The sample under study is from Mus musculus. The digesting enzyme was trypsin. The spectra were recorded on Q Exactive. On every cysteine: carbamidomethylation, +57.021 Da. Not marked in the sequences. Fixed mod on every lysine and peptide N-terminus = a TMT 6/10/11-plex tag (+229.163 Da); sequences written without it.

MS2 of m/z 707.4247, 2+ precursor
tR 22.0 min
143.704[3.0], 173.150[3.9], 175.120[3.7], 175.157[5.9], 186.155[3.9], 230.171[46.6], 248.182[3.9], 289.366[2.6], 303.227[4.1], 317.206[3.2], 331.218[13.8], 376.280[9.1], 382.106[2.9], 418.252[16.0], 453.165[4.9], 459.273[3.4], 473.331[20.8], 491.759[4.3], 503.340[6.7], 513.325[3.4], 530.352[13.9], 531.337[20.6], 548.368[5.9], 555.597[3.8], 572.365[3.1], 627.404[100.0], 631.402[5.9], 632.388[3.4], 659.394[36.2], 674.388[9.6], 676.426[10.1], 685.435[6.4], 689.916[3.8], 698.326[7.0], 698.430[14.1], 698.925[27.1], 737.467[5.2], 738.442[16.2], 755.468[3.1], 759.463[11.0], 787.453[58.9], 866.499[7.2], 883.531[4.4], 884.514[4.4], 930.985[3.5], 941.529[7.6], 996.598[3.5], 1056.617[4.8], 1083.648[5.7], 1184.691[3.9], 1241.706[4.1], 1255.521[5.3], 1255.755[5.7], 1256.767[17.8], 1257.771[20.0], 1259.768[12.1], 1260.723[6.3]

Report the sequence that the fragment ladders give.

The precursor sits at m/z 707.4247 with charge 2+, so the neutral mass is 1412.835 Da.

For the y series, read from the C-terminus and start from water plus a proton (19.018):
y1 376.280: +357.262 = K(+229.16)
y2 473.331: +97.051 = P
y3 530.352: +57.021 = G
y4 627.404: +97.052 = P
y5 755.468: +128.064 = Q
y6 883.531: +128.063 = Q
y7 996.598: +113.067 = L/I
y8 1083.648: +87.050 = S
Between the last y ion and the whole peptide (MH+): 330.19 = T with the terminal +229.16

For the b series, read from the N-terminus and start from a proton (1.007):
b1 331.218: +330.211 = T with the terminal +229.16
b2 418.252: +87.034 = S
b3 531.337: +113.085 = L/I
b4 659.394: +128.057 = Q
b5 787.453: +128.059 = Q
b6 884.514: +97.061 = P
b7 941.529: +57.015 = G
From the final b ion to the whole peptide (MH+ minus water): 454.30 = a gap that fits K(+229.16) + P (order open)

The peptide TSLQQPGPK is the match, with a theoretical mass of 1412.839 Da. Caveat: nothing in these steps tells L from I.

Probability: 0.99
Annotated peaks: 376.28 is y1, 473.33 is y2, 530.35 is y3, 627.40 is y4, 755.47 is y5, 883.53 is y6, 996.60 is y7, 1083.65 is y8, 331.22 is b1, 418.25 is b2, 531.34 is b3, 659.39 is b4, 787.45 is b5, 884.51 is b6, 941.53 is b7, 738.44 is y5-NH3, 513.33 is b3-H2O, 866.50 is b6-H2O, 303.23 is a1, 503.34 is a3, 631.40 is a4, 759.46 is a5, 698.43 is prec-H2O++, 698.93 is prec-NH3++, 230.17 is whole tag